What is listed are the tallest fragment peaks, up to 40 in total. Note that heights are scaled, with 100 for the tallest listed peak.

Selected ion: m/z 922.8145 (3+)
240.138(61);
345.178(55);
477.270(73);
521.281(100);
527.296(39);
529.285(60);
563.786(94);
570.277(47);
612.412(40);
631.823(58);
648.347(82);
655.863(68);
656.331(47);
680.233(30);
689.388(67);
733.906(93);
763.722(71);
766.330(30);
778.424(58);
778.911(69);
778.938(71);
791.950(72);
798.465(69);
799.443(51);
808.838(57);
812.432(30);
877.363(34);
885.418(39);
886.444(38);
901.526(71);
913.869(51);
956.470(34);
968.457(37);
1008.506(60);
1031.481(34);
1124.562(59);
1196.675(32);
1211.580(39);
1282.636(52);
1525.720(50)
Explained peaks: {"y9": 885.418, "y10": 956.470, "y12": 1124.562, "y13": 1211.580, "y14": 1282.636, "y17": 1525.720, "b13²⁺": 521.281, "b19²⁺": 778.424, "b16-NH3²⁺": 648.347, "b18-H2O²⁺": 733.906, "int TATA": 345.178}
Top hit: KAAAAATAAATAAVTATAASPAAPADSAKPAE - 0.60

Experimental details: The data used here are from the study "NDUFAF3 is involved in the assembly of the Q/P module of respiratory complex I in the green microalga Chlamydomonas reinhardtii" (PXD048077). The origin of the sample is Chlamydomonas reinhardtii. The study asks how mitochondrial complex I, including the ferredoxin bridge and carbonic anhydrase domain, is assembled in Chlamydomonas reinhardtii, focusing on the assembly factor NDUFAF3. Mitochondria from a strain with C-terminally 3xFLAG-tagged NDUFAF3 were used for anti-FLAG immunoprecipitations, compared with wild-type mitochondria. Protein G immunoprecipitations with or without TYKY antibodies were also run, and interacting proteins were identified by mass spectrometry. Sample details: material: purified mitochondria; extract: immunoprecipitation eluate. Proteins were digested with trypsin. MS used: Q Exactive.